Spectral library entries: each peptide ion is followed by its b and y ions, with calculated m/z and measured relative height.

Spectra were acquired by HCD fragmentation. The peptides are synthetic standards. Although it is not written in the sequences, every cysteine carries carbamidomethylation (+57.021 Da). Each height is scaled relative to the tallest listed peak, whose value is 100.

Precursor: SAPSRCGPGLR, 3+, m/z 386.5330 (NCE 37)
(159.076 | 19) (b(2)); (175.119 | 50) (y(1))
(221.642 | 5) (y(4)++); (288.203 | 2) (y(2))
(345.224 | 13) (y(3)); (408.219 | 9) (y(7)++)
(442.277 | 18) (y(4)); (451.735 | 100) (y(8)++)
(499.299 | 21) (y(5)); (500.261 | 62) (y(9)++)
(535.780 | 2) (y(10)++); (659.329 | 29) (y(6))

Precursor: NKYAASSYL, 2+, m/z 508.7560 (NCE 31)
(132.102 | 100) (y(1)); (243.145 | 20) (b(2))
(274.645 | 5) (b(5)++); (295.165 | 67) (y(2))
(406.208 | 15) (b(3)); (477.246 | 27) (b(4))
(548.283 | 26) (b(5)); (635.315 | 18) (b(6))
(722.347 | 68) (b(7)); (885.410 | 25) (b(8))

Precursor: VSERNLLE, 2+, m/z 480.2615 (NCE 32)
(148.060 | 41) (y(1)); (187.108 | 6) (b(2))
(261.145 | 15) (y(2)); (293.651 | 4) (b(5)++)
(350.193 | 7) (b(6)++); (472.251 | 6) (b(4))
(586.294 | 39) (b(5)); (644.373 | 7) (y(5))
(699.378 | 100) (b(6)); (773.415 | 19) (y(6))
(812.462 | 28) (b(7)); (860.447 | 52) (y(7))

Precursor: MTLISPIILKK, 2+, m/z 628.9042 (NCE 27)
(147.113 | 17) (y(1)); (233.095 | 34) (b(2))
(275.208 | 9) (y(2)); (346.180 | 36) (b(3))
(388.292 | 7) (y(3)); (399.776 | 5) (y(7)++)
(456.318 | 3) (y(8)++); (459.264 | 10) (b(4))
(501.376 | 3) (y(4)); (512.860 | 28) (y(9)++)
(546.296 | 6) (b(5)); (563.384 | 20) (y(10)++)
(711.513 | 37) (y(6)); (798.545 | 100) (y(7))
(869.516 | 2) (b(8)); (911.629 | 58) (y(8))
(1024.713 | 45) (y(9)); (1125.760 | 10) (y(10))

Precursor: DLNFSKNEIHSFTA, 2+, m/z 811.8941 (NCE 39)
(191.103 | 40) (y(2)); (229.118 | 100) (b(2))
(343.161 | 79) (b(3)); (474.725 | 2) (b(8)++)
(490.230 | 17) (b(4)); (562.262 | 29) (y(5))
(567.283 | 2) (y(10)++); (577.262 | 9) (b(5))
(599.796 | 8) (b(10)++); (643.312 | 4) (b(11)++)
(675.346 | 5) (y(6)); (705.357 | 3) (b(6))
(804.389 | 2) (y(7)); (819.400 | 8) (b(7))
(918.432 | 4) (y(8)); (948.442 | 25) (b(8))
(1046.526 | 3) (y(9)); (1061.526 | 13) (b(9))
(1133.559 | 3) (y(10))

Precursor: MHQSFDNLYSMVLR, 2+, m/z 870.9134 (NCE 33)
(175.119 | 15) (y(1)); (269.107 | 100) (b(2))
(288.203 | 5) (y(2)); (387.271 | 2) (y(3))
(397.165 | 31) (b(3)); (484.197 | 4) (b(4))
(518.312 | 2) (y(4)); (605.344 | 11) (y(5))
(631.266 | 3) (b(5)); (746.293 | 2) (b(6))
(768.407 | 13) (y(6)); (805.393 | 20) (y(13)++)
(881.491 | 6) (y(7)); (973.420 | 2) (b(8))
(995.534 | 23) (y(8)); (1110.561 | 17) (y(9))
(1257.630 | 14) (y(10)); (1344.662 | 50) (y(11))
(1472.720 | 40) (y(12))

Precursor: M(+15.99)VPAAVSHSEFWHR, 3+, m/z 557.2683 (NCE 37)
(175.119 | 61) (y(1)); (247.111 | 33) (b(2))
(312.178 | 19) (y(2)); (323.166 | 1) (y(4)++)
(344.164 | 3) (b(3)); (498.257 | 22) (y(3))
(499.733 | 33) (y(7)++); (543.249 | 30) (y(8)++)
(592.783 | 16) (y(9)++); (628.302 | 32) (y(10)++)
(645.326 | 34) (y(4)); (663.821 | 30) (y(11)++)
(712.347 | 44) (y(12)++); (774.368 | 28) (y(5))
(861.400 | 89) (y(6)); (998.459 | 49) (y(7))
(1025.472 | 1) (b(10)); (1085.491 | 100) (y(8))
(1184.560 | 18) (y(9)); (1255.597 | 13) (y(10))
(1326.634 | 8) (y(11))

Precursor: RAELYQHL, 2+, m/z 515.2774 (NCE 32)
(269.161 | 35) (y(2)); (317.171 | 2) (b(5)++)
(357.188 | 5) (b(3)); (381.201 | 2) (b(6)++)
(449.730 | 18) (b(7)++); (470.272 | 16) (b(4))
(560.283 | 1) (y(4)); (633.336 | 31) (b(5))
(761.394 | 100) (b(6)); (873.446 | 1) (y(7))
(898.453 | 3) (b(7))

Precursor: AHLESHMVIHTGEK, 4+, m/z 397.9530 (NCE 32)
(147.113 | 32) (y(1)); (167.092 | 2) (y(3)++)
(209.103 | 100) (b(2)); (217.616 | 3) (y(4)++)
(276.155 | 8) (y(2)); (286.145 | 10) (y(5)++)
(322.187 | 19) (b(3)); (333.177 | 32) (y(3))
(338.164 | 27) (b(6)++); (342.687 | 5) (y(6)++)
(351.183 | 3) (y(9)+++); (380.194 | 19) (y(10)+++)
(385.862 | 2) (b(10)+++); (392.222 | 4) (y(7)++)
(403.684 | 26) (b(7)++); (434.225 | 61) (y(4))
(438.552 | 2) (b(12)+++); (451.230 | 10) (b(4))
(453.219 | 23) (b(8)++); (457.742 | 5) (y(8)++)
(460.903 | 4) (y(12)+++); (481.566 | 1) (b(13)+++)
(506.589 | 1) (y(13)+++); (509.761 | 4) (b(9)++)
(526.271 | 10) (y(9)++); (538.262 | 16) (b(5))
(569.787 | 5) (y(10)++); (571.283 | 28) (y(5))
(578.290 | 2) (b(10)++); (634.309 | 4) (y(11)++)
(657.325 | 4) (b(12)++); (675.321 | 17) (b(6))
(684.367 | 23) (y(6)); (783.436 | 14) (y(7))
(806.361 | 5) (b(7)); (905.430 | 6) (b(8))
(914.476 | 10) (y(8)); (1018.514 | 2) (b(9))

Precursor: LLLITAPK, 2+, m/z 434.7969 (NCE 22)
(227.175 | 73) (b(2)); (244.166 | 10) (y(2))
(315.203 | 4) (y(3)); (321.713 | 7) (y(6)++)
(340.259 | 12) (b(3)); (378.255 | 3) (y(7)++)
(416.250 | 15) (y(4)); (453.344 | 1) (b(4))
(529.334 | 25) (y(5)); (642.419 | 100) (y(6))
(755.503 | 11) (y(7))

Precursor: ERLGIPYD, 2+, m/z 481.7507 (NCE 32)
(134.045 | 7) (y(1)); (286.151 | 2) (b(2))
(297.108 | 12) (y(2)); (333.700 | 12) (b(6)++)
(394.161 | 24) (y(3)); (456.257 | 15) (b(4))
(569.341 | 100) (b(5)); (829.457 | 7) (b(7))

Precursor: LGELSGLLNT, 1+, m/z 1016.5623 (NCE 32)
(171.113 | 15) (b(2)); (234.108 | 20) (y(2))
(300.155 | 76) (b(3)); (347.193 | 9) (y(3))
(413.239 | 30) (b(4)); (460.277 | 3) (y(4))
(500.271 | 26) (b(5)); (517.298 | 3) (y(5))
(557.293 | 100) (b(6)); (604.330 | 6) (y(6))
(670.377 | 87) (b(7)); (717.414 | 4) (y(7))
(783.461 | 20) (b(8)); (897.504 | 6) (b(9))

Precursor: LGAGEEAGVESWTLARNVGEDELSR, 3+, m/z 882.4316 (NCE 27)
(171.113 | 17) (b(2)); (175.119 | 3) (y(1))
(242.150 | 8) (b(3)); (299.171 | 5) (b(4))
(375.235 | 2) (y(3)); (428.214 | 10) (b(5))
(504.278 | 9) (y(4)); (557.257 | 7) (b(6))
(587.794 | 3) (y(10)++); (619.305 | 3) (y(5))
(623.313 | 4) (y(11)++); (628.294 | 7) (b(7))
(679.855 | 3) (y(12)++); (685.315 | 3) (b(8))
(730.379 | 7) (y(13)++); (784.384 | 3) (b(9))
(805.369 | 6) (y(7)); (823.418 | 6) (y(14)++)
(866.934 | 22) (y(15)++); (904.437 | 1) (y(8))
(913.426 | 2) (b(10)); (920.963 | 1) (b(18)++)
(931.456 | 51) (y(16)++); (980.990 | 17) (y(17)++)
(1009.500 | 100) (y(18)++); (1018.480 | 2) (y(9))
(1045.019 | 79) (y(19)++); (1071.509 | 1) (b(21)++)
(1109.540 | 57) (y(20)++); (1174.062 | 16) (y(21)++)
(1174.581 | 20) (y(10)); (1202.572 | 32) (y(22)++)
(1238.091 | 6) (y(23)++); (1266.602 | 12) (y(24)++)

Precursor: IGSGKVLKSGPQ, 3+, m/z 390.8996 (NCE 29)
(147.076 | 12) (y(1)); (171.113 | 11) (b(2))
(244.129 | 22) (y(2)); (301.151 | 7) (y(3))
(388.183 | 11) (y(4)); (428.766 | 7) (y(8)++)
(443.261 | 3) (b(5)); (457.277 | 10) (y(9)++)
(464.285 | 5) (b(10)++); (500.793 | 16) (y(10)++)
(516.278 | 22) (y(5)); (529.304 | 100) (y(11)++)
(542.330 | 15) (b(6)); (629.362 | 41) (y(6))
(655.414 | 2) (b(7)); (728.430 | 32) (y(7))
(856.525 | 1) (y(8)); (913.547 | 2) (y(9))